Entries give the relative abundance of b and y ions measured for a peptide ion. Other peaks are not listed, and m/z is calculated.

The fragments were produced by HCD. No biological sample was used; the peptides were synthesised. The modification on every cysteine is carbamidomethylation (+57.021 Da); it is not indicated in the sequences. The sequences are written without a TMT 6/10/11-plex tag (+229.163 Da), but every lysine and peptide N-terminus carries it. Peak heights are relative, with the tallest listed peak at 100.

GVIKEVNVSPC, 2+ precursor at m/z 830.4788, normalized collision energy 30
692.932  100% = b(9)++
276.101  53% = y(2)
649.416  42% = b(8)++
599.882  33% = b(7)++
1384.856  17% = b(9)
363.133  15% = y(3)
1297.824  10% = b(8)
1198.756  8% = b(7)
493.326  7% = b(5)++
542.860  7% = b(6)++
179.048  5% = y(1)
386.260  4% = b(2)
1084.713  4% = b(6)
741.458  3% = b(10)++
985.645  3% = b(5)
287.192  2% = b(1)
499.344  2% = b(3)
856.602  2% = b(4)
1274.698  2% = y(9)
1161.614  1% = y(8)

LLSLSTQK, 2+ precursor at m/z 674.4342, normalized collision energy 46
343.254  100% = b(1)
543.370  56% = b(3)
456.338  52% = b(2)
376.276  37% = y(1)
692.414  19% = y(4)
504.334  17% = y(2)
605.382  14% = y(3)
656.454  14% = b(4)
743.486  12% = b(5)
892.530  8% = y(6)
805.498  5% = y(5)
1005.614  5% = y(7)
844.534  2% = b(6)
972.593  1% = b(7)

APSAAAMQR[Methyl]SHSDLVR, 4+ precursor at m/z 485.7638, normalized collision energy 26
657.341  100% = y(11)++
485.292  93% = b(3)
556.329  88% = b(4)
621.822  80% = y(10)++
692.859  42% = y(12)++
462.242  41% = y(12)+++
438.563  34% = y(11)+++
627.366  33% = b(5)
698.403  16% = b(6)
414.884  15% = y(10)+++
301.207  12% = b(1)
518.595  10% = b(13)+++
589.330  10% = y(5)
451.242  9% = b(11)+++
728.378  9% = y(13)++
492.273  8% = y(8)++
547.283  8% = y(15)+++
387.271  7% = y(3)
480.252  6% = b(12)+++
502.298  5% = y(4)
607.829  5% = b(10)++
676.359  5% = b(11)++
175.119  4% = y(1)
771.894  3% = y(14)++
274.187  2% = y(2)
363.698  2% = y(6)++
556.289  2% = b(14)+++
564.313  2% = b(9)++
295.169  1% = y(5)++

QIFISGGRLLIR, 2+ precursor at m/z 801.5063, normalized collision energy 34
358.229  100% = b(1)
175.119  90% = y(1)
471.313  55% = b(2)
618.381  45% = b(3)
731.465  25% = b(4)
1244.784  20% = y(11)
1131.700  15% = y(10)
871.547  11% = y(8)
657.908  10% = b(10)++
818.497  10% = b(5)
984.631  10% = y(9)
288.203  9% = y(2)
401.287  9% = y(3)
544.824  9% = b(8)++
714.450  9% = b(11)++
514.371  7% = y(4)
932.540  6% = b(7)

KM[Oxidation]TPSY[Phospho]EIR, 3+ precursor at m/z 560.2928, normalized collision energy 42
288.203  100% = y(2)
175.119  91% = y(1)
844.360  79% = y(6)
294.218  22% = b(1)++
510.302  14% = b(5)++
418.259  9% = b(3)++
587.428  9% = b(1)
696.338  9% = b(7)++
747.307  9% = y(5)
945.408  8% = y(7)
422.684  6% = y(6)++
660.275  6% = y(4)
367.735  5% = b(2)++
417.246  4% = y(3)
631.816  4% = b(6)++
752.880  3% = b(8)++

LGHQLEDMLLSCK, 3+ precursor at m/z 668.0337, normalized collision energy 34
511.777  100% = b(7)++
623.338  37% = y(3)
577.297  30% = b(8)++
736.422  21% = y(4)
333.200  18% = b(4)++
536.306  13% = y(2)
454.264  9% = b(6)++
633.839  9% = b(9)++
376.276  8% = y(1)
389.742  8% = b(5)++
537.335  8% = b(3)
849.507  6% = y(5)
665.393  3% = b(4)
980.547  2% = y(6)
1022.547  2% = b(7)
1095.574  2% = y(7)
1153.587  2% = b(8)
268.657  1% = y(2)++
312.173  1% = y(3)++
778.477  1% = b(5)
1224.617  1% = y(8)
1266.671  1% = b(9)